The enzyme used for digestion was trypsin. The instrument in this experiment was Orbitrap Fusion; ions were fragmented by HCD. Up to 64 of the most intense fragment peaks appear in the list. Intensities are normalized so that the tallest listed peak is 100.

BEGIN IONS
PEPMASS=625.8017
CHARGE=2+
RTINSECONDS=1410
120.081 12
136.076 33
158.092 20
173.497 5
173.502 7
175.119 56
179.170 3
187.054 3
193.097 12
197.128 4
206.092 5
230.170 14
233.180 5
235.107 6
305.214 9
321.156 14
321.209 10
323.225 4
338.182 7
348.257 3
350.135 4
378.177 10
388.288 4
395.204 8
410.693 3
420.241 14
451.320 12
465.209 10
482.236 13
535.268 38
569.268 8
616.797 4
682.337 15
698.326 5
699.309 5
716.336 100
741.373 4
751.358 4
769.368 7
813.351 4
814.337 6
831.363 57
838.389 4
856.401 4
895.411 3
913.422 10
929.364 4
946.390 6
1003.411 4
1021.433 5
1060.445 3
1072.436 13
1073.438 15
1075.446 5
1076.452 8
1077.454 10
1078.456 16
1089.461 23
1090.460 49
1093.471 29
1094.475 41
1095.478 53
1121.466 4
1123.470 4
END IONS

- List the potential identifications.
  (tmtpro)-DDFSSGYR, 0.99

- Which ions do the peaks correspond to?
  716.336 → y6
831.363 → y7
175.119 → y1
535.268 → b2
136.076 → Y immonium
158.092 → y1-17
682.337 → b3
420.241 → b1
321.156 → y2-17
482.236 → y4
120.081 → F immonium
378.177 → y3-17
913.422 → b6
465.209 → y4-17
305.214 → tag ion
395.204 → y3
569.268 → y5
338.182 → y2
769.368 → b4
235.107 → internal-FS
814.337 → y7-17
699.309 → y6-17
698.326 → y6-18
751.358 → b4-18
813.351 → y7-18
616.797 → precursor-18^2
838.389 → b5-18
350.135 → internal-DFS
741.373 → a4
856.401 → b5
895.411 → b6-18

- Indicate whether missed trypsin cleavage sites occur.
  No site was missed.

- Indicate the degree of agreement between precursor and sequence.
  By calculation the m/z is 625.8023, which means an error of -0.9 ppm.